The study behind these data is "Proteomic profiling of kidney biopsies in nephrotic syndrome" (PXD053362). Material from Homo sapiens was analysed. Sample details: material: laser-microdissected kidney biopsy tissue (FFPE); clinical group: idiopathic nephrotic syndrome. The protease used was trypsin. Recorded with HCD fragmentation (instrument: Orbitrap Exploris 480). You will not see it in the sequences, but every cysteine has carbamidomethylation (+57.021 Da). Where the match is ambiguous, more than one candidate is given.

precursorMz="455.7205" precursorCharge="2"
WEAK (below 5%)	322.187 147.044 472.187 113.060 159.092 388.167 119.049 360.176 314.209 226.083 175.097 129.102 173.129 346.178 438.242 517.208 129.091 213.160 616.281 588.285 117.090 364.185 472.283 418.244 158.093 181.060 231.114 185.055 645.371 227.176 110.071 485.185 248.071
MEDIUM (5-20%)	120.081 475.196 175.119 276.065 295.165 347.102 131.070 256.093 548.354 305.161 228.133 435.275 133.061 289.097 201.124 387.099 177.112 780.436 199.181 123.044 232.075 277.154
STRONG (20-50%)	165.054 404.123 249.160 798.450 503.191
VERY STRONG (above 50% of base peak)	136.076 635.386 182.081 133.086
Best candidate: DCAGVILY
Certainty: 0.98
Mods: only the fixed ones | Chemical formula: C40H63N9O13S | Theoretical neutral mass: 909.4266 Da | Intensity explained: 43% | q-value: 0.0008 | Stretches of unproven order: D1-C2
Fragment matches: 182.081: y1, 295.165: y2, 276.065: b2, 347.102: b3, 404.123: b4, 503.191: b5, 616.281: b6, 277.154: y2-H2O, 485.185: b5-H2O, 248.071: a2, 475.196: a5, 588.285: a6, 199.181: IL-CO internal, 213.160: VI internal, 227.176: IL internal, 228.133: AGV internal, 232.075: CA internal, 289.097: CAG internal, 388.167: CAGV internal, 136.076: imm. Y